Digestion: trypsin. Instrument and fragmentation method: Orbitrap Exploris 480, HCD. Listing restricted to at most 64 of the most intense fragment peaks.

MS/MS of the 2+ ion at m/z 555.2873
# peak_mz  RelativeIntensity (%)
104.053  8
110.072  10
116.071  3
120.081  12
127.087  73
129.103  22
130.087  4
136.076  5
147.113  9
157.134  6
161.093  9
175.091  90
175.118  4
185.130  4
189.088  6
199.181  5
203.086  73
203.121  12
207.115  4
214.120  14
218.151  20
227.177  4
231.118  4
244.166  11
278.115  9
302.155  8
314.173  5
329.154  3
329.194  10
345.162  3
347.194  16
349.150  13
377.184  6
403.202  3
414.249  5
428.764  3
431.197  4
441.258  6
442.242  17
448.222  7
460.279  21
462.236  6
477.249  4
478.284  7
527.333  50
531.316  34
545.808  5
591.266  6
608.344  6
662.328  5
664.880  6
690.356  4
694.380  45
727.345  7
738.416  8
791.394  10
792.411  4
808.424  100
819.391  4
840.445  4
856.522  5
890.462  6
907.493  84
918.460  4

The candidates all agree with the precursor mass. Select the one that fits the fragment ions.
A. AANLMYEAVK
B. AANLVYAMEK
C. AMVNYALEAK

Which one? C, AMVNYALEAK. Ion matches (b and y): 1 for A, 1 for B and 10 for C.

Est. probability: 99%
Explained peaks: 147.113 y1, 218.151 y2, 347.194 y3, 460.279 y4, 531.316 y5, 694.380 y6, 808.424 y7, 907.493 y8, 203.086 b2, 302.155 b3, 129.103 y1-H2O, 130.087 y1-NH3, 791.394 y7-NH3, 890.462 y8-NH3, 175.091 a2, 157.134 internal AL-CO, 185.130 internal AL, 203.121 internal MV-CO, 214.120 internal VN, 231.118 internal MV, 278.115 internal NY, 314.173 internal ALE, 345.162 internal MVN, 349.150 internal NYA, 377.184 internal VNY, 448.222 internal VNYA, 462.236 internal NYAL, 104.053 Imm-M, 136.076 Imm-Y